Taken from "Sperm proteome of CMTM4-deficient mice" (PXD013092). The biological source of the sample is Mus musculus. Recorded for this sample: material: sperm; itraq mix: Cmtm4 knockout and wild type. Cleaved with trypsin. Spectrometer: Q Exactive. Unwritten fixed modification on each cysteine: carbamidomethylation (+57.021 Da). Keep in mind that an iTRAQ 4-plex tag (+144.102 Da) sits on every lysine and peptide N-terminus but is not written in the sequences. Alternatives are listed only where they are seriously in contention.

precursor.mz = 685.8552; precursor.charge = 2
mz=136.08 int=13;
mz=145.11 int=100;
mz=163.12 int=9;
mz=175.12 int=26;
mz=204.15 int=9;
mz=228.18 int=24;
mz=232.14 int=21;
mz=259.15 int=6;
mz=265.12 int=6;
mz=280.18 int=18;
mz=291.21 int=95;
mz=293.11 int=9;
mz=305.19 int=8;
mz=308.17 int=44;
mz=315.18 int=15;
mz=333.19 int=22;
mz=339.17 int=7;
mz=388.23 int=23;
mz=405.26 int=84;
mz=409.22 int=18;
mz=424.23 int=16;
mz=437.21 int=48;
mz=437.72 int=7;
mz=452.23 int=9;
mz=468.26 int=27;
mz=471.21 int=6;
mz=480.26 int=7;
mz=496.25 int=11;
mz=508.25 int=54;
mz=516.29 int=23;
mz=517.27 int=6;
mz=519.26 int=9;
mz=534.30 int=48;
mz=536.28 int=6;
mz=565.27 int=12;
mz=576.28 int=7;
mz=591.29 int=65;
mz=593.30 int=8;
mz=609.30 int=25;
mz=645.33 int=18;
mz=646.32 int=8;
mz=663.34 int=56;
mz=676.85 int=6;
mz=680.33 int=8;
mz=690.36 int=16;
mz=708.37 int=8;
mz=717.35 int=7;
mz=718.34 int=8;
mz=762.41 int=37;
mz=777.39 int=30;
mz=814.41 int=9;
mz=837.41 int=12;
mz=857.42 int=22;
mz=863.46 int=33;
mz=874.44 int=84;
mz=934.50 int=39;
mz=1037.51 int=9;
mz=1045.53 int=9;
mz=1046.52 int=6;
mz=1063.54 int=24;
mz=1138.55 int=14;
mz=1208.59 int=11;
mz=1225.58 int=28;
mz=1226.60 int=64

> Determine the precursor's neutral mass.
Multiplying (m/z − 1.00728) by 2 gives a neutral mass of 1369.696 Da.

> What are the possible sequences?
YEATVEENK
Reliability: 99%

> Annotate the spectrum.
intact tag at 145.11 | y1 at 291.21 | y2 at 405.26 | b4-H2O at 591.29 | y4 at 663.34 | b3 at 508.25 | b2 at 437.21 | y3 at 534.30 | b1 at 308.17 | y7 at 934.50 | y5 at 762.41 | y6 at 863.46 | b4 at 609.30 | y8 at 1063.54 | y2-NH3 at 388.23 | y3-H2O at 516.29 | a1 at 280.18 | a2 at 409.22 | y4-H2O at 645.33 | b5-H2O at 690.36 | Imm-Y at 136.08 | b6 at 837.41 | y8-H2O at 1045.53 | y4-NH3 at 646.32 | b5 at 708.37 | a3 at 480.26 | y8-NH3 at 1046.52 | precursor-H2O 2+ at 676.85 | y3-NH3 at 517.27

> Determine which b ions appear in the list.
b1, b2, b3, b4, b5 and b6.

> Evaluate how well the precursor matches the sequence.
From the calculated m/z, 685.8557, an error of -0.8 ppm follows.

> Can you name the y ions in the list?
y1, y2, y3, y4, y5, y6, y7 and y8.